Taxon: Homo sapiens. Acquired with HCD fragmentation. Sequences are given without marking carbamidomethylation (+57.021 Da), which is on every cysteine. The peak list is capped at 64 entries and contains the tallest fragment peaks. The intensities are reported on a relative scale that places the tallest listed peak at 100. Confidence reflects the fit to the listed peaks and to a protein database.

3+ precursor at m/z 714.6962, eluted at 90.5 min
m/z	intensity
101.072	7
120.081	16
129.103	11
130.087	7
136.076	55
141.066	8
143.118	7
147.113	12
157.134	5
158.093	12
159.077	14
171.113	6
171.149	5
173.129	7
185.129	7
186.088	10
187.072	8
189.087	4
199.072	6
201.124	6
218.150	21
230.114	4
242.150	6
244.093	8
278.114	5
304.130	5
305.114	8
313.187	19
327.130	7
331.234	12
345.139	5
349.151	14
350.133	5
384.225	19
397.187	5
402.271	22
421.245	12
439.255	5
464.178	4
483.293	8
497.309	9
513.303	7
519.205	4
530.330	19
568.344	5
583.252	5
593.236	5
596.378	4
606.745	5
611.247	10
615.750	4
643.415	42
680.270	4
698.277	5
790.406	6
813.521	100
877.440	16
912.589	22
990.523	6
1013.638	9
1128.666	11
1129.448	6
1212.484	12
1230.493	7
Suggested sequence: N[+0.9840]AYGGFSSTQDTVVALQALAK, probability 0.99
Chemical formula: C94H148N24O33 | Intensity explained: 80% | Source protein: Alpha-2-macroglobulin-like protein 1 (A2ML1, A8K2U0) | Residues whose order the peaks leave open: N1-A2, S8-Q10, V14-A15
Assigned peaks: [(101.072, "immonium Q"), (120.081, "immonium F"), (129.103, "y1-H2O"), (130.087, "y1-NH3"), (136.076, "immonium Y"), (143.118, "int VA-CO"), (147.113, "y1"), (157.134, "int AL-CO"), (159.077, "a2"), (171.113, "int VA"), (185.129, "int AL"), (187.072, "b2"), (189.087, "int ST"), (201.124, "y2-NH3"), (218.150, "y2"), (230.114, "int TQ"), (242.150, "int LQ"), (244.093, "int QD"), (278.114, "int YGG"), (313.187, "int ALQ"), (327.130, "int TQD-H2O"), (331.234, "y3"), (345.139, "int TQD"), (349.151, "int AYGG"), (350.133, "b3"), (384.225, "int ALQA"), (402.271, "y4"), (464.178, "b5"), (513.303, "y5-NH3"), (530.330, "y5"), (583.252, "a6"), (593.236, "b6-H2O"), (611.247, "b6"), (643.415, "y6"), (680.270, "b7-H2O"), (698.277, "b7"), (813.521, "y8"), (912.589, "y9"), (1013.638, "y10"), (1128.666, "y11"), (1129.448, "b11"), (1212.484, "b12-H2O"), (1230.493, "b12")]